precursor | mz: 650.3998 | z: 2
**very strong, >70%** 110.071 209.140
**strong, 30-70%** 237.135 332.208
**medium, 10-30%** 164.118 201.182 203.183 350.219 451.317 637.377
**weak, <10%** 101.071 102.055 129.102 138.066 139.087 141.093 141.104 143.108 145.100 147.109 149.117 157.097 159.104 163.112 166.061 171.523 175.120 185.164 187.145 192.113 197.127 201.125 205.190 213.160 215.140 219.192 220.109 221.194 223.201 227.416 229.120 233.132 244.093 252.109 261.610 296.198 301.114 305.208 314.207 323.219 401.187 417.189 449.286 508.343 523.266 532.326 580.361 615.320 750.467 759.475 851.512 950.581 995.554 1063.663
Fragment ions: 451.317 [y1 +K[iTRAQ8plex]] | 580.361 [y2 +E] | 637.377 [y3 +G] | 750.467 [y4 +L] | 851.512 [y5 +T] | 950.581 [y6 +V] | 1063.663 [y7 +L] | 237.135 [b2 +HV] | 350.219 [b3 +L] | 449.286 [b4 +V] | 332.208 [b6^2 +TL] | 209.140 [a2] | 185.164 [int. VL-CO] | 187.145 [int. TL-CO] | 197.127 [int. TL-H2O] | 201.125 [int. VT] | 213.160 [int. VL] | 215.140 [int. TL] | 296.198 [int. LVT-H2O] | 314.207 [int. LVT] | 102.055 [imm E] | 110.071 [imm H]
Proposed sequence: HVLVTLGEK[iTRAQ8plex], confident
Theoretical neutral mass: 1298.7865 Da; Mass error: -1.1 ppm; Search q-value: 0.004; From protein: Myosin light chain 6B (MYL6B, A0A8C2SGM8); Organism: Capra hircus; Measured neutral mass: 1298.785 Da; Order not shown by the fragments: H1-V2

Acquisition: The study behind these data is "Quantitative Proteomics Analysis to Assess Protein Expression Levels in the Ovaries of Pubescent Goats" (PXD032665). Sample organism: Capra hircus. Sample details: strain: Anhui white goat; material: ovary; itraq mix: prepubertal and pubertal ovaries. Enzymatic digestion was performed using trypsin. Spectra were acquired on Q Exactive HF.